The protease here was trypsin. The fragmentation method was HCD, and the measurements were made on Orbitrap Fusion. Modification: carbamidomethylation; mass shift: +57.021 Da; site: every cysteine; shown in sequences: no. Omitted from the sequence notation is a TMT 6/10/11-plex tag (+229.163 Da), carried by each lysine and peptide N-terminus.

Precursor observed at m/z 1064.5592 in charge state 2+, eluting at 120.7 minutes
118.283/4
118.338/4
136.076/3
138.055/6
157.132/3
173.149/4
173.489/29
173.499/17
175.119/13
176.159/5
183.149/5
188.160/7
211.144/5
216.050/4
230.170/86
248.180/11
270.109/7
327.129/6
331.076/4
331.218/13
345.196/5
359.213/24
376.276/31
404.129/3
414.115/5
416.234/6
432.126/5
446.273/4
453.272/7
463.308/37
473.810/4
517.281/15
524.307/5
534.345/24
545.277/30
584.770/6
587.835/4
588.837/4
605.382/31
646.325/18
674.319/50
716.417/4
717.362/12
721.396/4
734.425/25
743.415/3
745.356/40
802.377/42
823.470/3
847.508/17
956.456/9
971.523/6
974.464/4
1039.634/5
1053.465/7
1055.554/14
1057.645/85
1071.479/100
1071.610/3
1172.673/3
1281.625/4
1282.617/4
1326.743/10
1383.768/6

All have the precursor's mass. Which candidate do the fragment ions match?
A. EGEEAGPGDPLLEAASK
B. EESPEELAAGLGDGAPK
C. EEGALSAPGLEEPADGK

The answer is A, EGEEAGPGDPLLEAASK.

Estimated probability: 99%
Fragment annotation:
183.15	internal PL-CO
211.14	internal PL
230.17	intact tag
270.11	internal PGD
327.13	internal GPGD
331.22	a1
359.21	b1
376.28	y1
416.23	b2
453.27	internal PLLE
463.31	y2
517.28	a3
524.31	internal PLLEA
534.35	y3
545.28	b3
605.38	y4
646.33	a4
674.32	b4
716.42	y5-H2O
717.36	a5
734.43	y5
745.36	b5
802.38	b6
847.51	y6
956.46	b8
1039.63	y8-H2O
1053.47	b9-H2O
1055.55	precursor-H2O²⁺
1057.65	y8
1071.48	b9
1172.67	y9
1281.63	b11
1282.62	b11 M+1
1326.74	y11
1383.77	y12